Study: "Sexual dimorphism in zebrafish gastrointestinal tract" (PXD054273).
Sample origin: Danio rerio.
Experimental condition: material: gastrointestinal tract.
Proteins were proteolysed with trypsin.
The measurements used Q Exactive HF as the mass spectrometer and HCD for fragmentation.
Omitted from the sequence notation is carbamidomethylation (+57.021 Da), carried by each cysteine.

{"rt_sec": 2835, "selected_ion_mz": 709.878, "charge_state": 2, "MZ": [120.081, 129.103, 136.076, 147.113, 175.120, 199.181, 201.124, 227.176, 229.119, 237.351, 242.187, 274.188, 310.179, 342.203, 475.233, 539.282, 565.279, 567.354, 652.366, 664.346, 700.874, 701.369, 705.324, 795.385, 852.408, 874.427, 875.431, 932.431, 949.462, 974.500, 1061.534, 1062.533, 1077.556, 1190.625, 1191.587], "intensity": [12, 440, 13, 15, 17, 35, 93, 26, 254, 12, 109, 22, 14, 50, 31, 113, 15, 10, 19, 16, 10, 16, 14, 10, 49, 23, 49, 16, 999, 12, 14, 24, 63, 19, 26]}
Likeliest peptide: DLLKPGMVTGMTR, 99%
Molecular formula: C60H107N17O18S2
Calculated monoisotopic mass: 1417.7421 Da
Matched intensity: 73%
Peaks accounted for: 175.120: y1, 199.181: internal-LL-CO, 201.124: a2, 227.176: internal-LL, 229.119: b2, 242.187: internal-LK, 342.203: b3, 475.233: y9++, 539.282: y10++, 565.279: y5, 567.354: b5, 652.366: y12++, 664.346: y6, 700.874: parent-H2O++, 701.369: parent-NH3++, 795.385: y7, 852.408: y8, 932.431: y9-NH3, 949.462: y9, 1077.556: y10